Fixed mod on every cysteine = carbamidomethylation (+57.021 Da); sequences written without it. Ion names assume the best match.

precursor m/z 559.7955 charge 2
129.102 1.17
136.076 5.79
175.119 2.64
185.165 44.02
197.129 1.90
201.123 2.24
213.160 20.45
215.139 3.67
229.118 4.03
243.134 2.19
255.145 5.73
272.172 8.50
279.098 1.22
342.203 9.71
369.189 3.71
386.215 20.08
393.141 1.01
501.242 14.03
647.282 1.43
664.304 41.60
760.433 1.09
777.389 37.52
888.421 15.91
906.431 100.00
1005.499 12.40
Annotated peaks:
175.119	y1
272.172	y2
386.215	y3
501.242	y4
664.304	y5
777.389	y6
906.431	y7
1005.499	y8
213.160	b2
342.203	b3
255.145	y2-NH3
369.189	y3-NH3
647.282	y5-NH3
888.421	y7-H2O
185.165	a2
201.123	VE-CO internal
215.139	EL-CO internal
229.118	VE internal
243.134	EL internal
279.098	YD internal
393.141	YDN internal
136.076	Imm-Y
Best hit: LVELYDNPR
Assignment confidence: confident
Not ruled out: none
PTMs: none
Monoisotopic mass: 1117.5768 Da
Error: -0.3 ppm
Intensity explained: 99%
Bond coverage: 8 of 8
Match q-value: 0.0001
Neutral mass: 1117.576 Da
Stretches of unproven order: none

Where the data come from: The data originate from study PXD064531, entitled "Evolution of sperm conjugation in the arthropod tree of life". Sample conditions: organism: Cuerna striata; material: spermatostyles (pooled from several males); extract: SDS-PAGE gel slice, in-gel tryptic digest; fraction: gel slice 3. Digestion protease: trypsin. Spectra were acquired on Orbitrap Fusion Lumos.